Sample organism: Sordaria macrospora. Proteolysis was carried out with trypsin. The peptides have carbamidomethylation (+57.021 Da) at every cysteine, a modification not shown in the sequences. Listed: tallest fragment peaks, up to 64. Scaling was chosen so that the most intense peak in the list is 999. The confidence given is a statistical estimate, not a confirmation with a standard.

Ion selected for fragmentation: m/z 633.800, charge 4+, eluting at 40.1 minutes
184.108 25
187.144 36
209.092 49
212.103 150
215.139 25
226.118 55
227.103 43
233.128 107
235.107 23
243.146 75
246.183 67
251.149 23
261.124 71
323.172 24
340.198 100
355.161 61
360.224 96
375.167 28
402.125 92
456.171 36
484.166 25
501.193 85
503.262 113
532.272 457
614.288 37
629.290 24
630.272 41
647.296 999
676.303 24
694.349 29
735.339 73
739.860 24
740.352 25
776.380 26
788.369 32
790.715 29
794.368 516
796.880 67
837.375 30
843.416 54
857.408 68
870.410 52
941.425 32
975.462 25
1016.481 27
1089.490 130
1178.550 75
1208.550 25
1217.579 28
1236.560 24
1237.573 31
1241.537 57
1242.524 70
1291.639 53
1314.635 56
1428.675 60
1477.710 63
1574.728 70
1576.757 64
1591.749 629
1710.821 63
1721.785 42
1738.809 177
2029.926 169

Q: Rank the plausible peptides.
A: YPNKPEQPSHIGENFFDGDNVK
How sure: 99%
Next best: nothing close

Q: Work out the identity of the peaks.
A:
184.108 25 PN-CO internal
187.144 36 ?
209.092 49 PE-H2O internal
212.103 150 PN internal
215.139 25 ?
226.118 55 QP internal
227.103 43 PE internal
233.128 107 a2
235.107 23 ?
243.146 75 NK internal
246.183 67 y2
251.149 23 HI internal
261.124 71 b2
323.172 24 ?
340.198 100 PNK internal
355.161 61 PEQ internal
360.224 96 y3
375.167 28 b3
402.125 92 DGDN internal
456.171 36 ?
484.166 25 ?
501.193 85 ?
503.262 113 b4
532.272 457 y5
614.288 37 ?
629.290 24 b16³⁺
630.272 41 y6-NH3
647.296 999 y6
676.303 24 PEQPSH internal
694.349 29 PNKPEQ internal
735.339 73 ?
739.860 24 ?
740.352 25 ?
776.380 26 ?
788.369 32 ?
790.715 29 ?
794.368 516 y7
796.880 67 ?
837.375 30 ?
843.416 54 ?
857.408 68 b7
870.410 52 ?
941.425 32 y8
975.462 25 ?
1016.481 27 ?
1089.490 130 ?
1178.550 75 b10
1208.550 25 ?
1217.579 28 ?
1236.560 24 ?
1237.573 31 ?
1241.537 57 y11
1242.524 70 ?
1291.639 53 b11
1314.635 56 ?
1428.675 60 ?
1477.710 63 b13
1574.728 70 b14-NH3
1576.757 64 ?
1591.749 629 b14
1710.821 63 a15
1721.785 42 b15-NH3
1738.809 177 b15
2029.926 169 y18

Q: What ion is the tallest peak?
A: The signal at m/z 647.296 corresponds to y6, namely the last 6 residues (DGDNVK), charge 1+.